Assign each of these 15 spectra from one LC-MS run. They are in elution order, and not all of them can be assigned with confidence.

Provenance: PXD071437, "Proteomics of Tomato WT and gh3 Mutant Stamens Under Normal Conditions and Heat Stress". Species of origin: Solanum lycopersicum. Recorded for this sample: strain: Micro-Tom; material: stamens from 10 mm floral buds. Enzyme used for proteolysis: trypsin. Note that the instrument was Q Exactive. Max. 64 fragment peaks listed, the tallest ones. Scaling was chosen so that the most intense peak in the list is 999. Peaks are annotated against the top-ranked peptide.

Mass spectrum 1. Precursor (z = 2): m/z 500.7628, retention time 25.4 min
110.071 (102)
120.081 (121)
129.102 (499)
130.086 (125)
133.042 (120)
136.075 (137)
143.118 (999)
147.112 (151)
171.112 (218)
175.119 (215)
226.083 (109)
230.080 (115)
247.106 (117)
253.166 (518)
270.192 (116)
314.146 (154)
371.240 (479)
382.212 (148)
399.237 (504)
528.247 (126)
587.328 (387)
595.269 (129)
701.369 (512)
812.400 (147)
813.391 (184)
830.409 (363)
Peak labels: 175.12 (y1 +R), 587.33 (y5), 701.37 (y6 +N), 830.41 (y7 +E), 171.11 (b2 +GL), 812.40 (y7-H2O), 813.39 (y7-NH3), 143.12 (a2)
Best hit: GLENGQVQR [0.95]
Formula: C40H69N15O15
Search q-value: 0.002
Species: Solanum lycopersicum

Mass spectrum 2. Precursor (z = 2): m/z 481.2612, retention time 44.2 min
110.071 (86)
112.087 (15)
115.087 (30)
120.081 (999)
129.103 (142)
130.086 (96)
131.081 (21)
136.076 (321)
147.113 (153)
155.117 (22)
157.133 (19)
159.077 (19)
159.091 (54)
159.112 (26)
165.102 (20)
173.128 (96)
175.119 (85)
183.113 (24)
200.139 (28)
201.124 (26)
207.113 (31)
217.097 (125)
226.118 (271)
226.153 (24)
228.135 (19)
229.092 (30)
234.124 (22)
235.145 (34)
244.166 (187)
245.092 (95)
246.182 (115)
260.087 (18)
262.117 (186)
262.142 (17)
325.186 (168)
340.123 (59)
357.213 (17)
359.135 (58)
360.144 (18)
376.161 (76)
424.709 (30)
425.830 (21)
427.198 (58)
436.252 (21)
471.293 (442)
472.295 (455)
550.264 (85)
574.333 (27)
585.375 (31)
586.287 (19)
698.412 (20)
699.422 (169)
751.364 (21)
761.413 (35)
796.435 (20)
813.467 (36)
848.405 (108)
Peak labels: nothing assigned
Best hit: no reliable match

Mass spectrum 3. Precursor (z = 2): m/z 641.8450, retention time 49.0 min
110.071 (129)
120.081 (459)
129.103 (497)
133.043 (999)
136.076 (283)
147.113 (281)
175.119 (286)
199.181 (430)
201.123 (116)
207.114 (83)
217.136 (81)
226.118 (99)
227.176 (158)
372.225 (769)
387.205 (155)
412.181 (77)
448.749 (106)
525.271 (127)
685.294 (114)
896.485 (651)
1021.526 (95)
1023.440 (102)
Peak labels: 147.11 (y1 +K), 372.23 (y3 +PQ), 896.49 (y8), 448.75 (y8++), 227.18 (b2 +LL), 387.21 (b3 +C[Carbamidomethyl]), 129.10 (y1-H2O), 199.18 (a2), 226.12 (internal PQ), 412.18 (internal PAEN), 525.27 (internal PAENI), 133.04 (immonium C(cam))
Best hit: LLC[Carbamidomethyl]PAENIPQK [0.80]; else other [0.20]

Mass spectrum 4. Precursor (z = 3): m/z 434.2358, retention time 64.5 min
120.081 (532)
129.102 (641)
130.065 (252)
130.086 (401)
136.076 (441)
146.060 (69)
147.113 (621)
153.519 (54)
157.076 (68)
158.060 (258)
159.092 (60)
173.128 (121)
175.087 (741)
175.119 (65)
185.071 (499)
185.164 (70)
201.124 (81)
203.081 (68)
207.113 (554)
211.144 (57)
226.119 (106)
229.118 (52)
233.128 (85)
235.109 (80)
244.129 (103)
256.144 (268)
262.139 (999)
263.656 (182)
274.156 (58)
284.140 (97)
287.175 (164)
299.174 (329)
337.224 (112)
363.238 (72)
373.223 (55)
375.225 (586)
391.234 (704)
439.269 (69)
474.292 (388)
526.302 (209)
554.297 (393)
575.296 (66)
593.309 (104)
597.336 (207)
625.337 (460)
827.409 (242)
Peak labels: nothing assigned
Best hit: no confident match

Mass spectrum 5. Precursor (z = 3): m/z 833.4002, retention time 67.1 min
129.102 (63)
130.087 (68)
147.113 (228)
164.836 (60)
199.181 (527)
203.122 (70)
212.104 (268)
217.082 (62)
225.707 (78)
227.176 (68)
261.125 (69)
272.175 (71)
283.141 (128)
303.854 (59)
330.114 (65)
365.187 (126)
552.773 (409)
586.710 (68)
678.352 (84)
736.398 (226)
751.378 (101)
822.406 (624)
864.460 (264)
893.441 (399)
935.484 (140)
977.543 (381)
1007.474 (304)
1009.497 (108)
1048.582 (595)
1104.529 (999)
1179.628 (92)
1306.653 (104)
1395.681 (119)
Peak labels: nothing assigned
Best hit: unknown

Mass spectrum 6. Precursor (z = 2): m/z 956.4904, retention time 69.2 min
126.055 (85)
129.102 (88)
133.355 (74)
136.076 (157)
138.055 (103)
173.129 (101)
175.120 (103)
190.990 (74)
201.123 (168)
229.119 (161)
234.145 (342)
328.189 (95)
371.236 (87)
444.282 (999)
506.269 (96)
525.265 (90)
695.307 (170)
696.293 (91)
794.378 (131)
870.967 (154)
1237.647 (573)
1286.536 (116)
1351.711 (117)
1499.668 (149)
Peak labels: 234.15 (y2 +SK), 444.28 (y4 +PI), 1237.65 (y11), 1351.71 (y12 +N), 129.10 (y1-H2O), 173.13 (internal IS-CO), 201.12 (internal IS), 695.31 (internal PYAEAY), 136.08 (immonium Y)
Best hit: TGTSTLNPYAEAYVPISK [0.60]; else other [0.40]

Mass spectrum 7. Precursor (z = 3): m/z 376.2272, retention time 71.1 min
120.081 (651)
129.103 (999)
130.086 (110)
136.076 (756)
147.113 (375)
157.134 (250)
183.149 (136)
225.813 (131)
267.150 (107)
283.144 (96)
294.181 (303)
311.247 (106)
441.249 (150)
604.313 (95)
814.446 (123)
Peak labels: 147.11 (y1 +K), 294.18 (y2 +F), 441.25 (y3 +F), 604.31 (y4 +Y), 814.45 (y6 +PI), 129.10 (y1-H2O), 130.09 (y1-NH3), 157.13 (a2), 120.08 (immonium F), 136.08 (immonium Y)
Best hit: ALKPIYFFK [0.98]
Formula: C59H87N11O11
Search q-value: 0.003
Species: Solanum lycopersicum

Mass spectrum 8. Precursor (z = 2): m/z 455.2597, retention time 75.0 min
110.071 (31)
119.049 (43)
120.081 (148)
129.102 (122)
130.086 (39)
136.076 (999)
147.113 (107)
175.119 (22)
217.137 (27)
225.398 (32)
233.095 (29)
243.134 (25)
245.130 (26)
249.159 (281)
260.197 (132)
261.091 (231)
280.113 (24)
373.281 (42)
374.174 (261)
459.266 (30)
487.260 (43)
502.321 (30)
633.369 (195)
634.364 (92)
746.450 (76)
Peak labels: 147.11 (y1 +K), 260.20 (y2 +L), 373.28 (y3 +L), 502.32 (y4 +E), 633.37 (y5 +M), 746.45 (y6 +L), 129.10 (y1-H2O), 130.09 (y1-NH3), 249.16 (a2), 217.14 (internal LM-CO), 233.10 (internal ME-CO), 243.13 (internal EL), 245.13 (internal LM), 261.09 (internal ME), 374.17 (internal LME), 487.26 (internal LMEL), 136.08 (immonium Y)
Best hit: YLMELLK [0.98]
Formula: C43H72N8O11S
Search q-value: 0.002
Species: Solanum lycopersicum

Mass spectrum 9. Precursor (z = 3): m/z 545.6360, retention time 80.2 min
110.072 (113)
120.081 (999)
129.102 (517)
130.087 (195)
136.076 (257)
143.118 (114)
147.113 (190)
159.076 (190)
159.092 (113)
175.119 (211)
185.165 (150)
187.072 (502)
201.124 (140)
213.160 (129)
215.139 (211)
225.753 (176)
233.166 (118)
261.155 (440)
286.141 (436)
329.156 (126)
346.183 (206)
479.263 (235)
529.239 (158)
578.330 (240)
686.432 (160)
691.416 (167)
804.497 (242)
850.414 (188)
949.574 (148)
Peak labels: 147.11 (y1 +K), 261.16 (y2 +N), 850.41 (y7), 686.43 (b6), 129.10 (y1-H2O), 130.09 (y1-NH3), 286.14 (internal VAD), 120.08 (immonium F)
Best hit: KLMLSLVADFQQNK [0.90]
Formula: C73H123N19O21S
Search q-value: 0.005
Species: Solanum lycopersicum

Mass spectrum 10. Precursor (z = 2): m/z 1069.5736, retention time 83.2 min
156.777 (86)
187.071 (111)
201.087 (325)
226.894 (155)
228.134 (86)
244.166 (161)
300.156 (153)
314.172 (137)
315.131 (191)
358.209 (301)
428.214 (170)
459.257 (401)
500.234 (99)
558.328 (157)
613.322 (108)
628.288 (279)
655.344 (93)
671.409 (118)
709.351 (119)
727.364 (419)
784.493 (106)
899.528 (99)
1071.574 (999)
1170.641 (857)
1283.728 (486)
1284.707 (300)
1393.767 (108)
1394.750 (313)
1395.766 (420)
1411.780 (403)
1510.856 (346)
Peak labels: nothing assigned
Best hit: no reliable match

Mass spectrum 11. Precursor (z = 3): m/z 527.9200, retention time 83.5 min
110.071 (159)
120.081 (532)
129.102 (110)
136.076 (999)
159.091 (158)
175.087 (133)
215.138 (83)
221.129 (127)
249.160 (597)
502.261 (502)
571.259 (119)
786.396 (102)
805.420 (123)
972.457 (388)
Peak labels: 502.26 (y4), 786.40 (y6 +FH), 972.46 (y8 +DA), 571.26 (y9-NH3++), 249.16 (a2), 110.07 (immonium H), 120.08 (immonium F), 136.08 (immonium Y), 159.09 (immonium W)
Best hit: YIFWDAFHPTER [0.70]; else other [0.30]

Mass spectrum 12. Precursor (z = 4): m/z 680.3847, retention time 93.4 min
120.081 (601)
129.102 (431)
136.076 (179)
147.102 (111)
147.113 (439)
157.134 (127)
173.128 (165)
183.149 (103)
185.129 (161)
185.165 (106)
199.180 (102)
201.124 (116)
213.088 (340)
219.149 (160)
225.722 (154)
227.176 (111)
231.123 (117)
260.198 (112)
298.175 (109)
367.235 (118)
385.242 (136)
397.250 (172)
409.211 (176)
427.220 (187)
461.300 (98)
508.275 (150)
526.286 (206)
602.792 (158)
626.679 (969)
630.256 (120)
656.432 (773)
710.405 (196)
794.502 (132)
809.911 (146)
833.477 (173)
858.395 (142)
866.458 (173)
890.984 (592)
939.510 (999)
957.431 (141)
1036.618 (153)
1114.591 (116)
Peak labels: nothing assigned
Best hit: none found

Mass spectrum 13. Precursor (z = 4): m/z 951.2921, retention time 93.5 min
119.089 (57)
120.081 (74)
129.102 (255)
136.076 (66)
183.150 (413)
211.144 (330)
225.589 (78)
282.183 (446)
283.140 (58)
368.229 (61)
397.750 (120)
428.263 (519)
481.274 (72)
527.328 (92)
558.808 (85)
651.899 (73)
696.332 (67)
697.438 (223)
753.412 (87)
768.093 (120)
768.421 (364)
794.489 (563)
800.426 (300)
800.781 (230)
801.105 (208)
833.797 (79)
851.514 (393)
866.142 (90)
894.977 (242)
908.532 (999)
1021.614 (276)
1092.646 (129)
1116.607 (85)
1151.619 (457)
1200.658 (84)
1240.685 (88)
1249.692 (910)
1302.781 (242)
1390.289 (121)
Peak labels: nothing assigned
Best hit: none found

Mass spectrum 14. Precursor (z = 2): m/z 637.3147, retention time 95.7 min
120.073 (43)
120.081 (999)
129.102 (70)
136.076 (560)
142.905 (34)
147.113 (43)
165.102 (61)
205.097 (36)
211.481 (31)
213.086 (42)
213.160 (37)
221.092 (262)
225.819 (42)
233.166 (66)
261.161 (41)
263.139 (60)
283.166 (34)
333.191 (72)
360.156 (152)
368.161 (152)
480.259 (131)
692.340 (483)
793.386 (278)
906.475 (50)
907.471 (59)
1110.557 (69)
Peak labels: nothing assigned
Best hit: no confident match

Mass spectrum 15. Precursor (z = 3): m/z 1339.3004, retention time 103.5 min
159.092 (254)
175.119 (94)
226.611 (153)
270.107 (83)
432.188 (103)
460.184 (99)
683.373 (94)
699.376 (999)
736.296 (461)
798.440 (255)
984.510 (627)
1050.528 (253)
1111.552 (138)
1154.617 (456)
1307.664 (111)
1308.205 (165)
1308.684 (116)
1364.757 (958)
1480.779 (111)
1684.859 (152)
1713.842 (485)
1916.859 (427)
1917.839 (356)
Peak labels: nothing assigned
Best hit: unidentified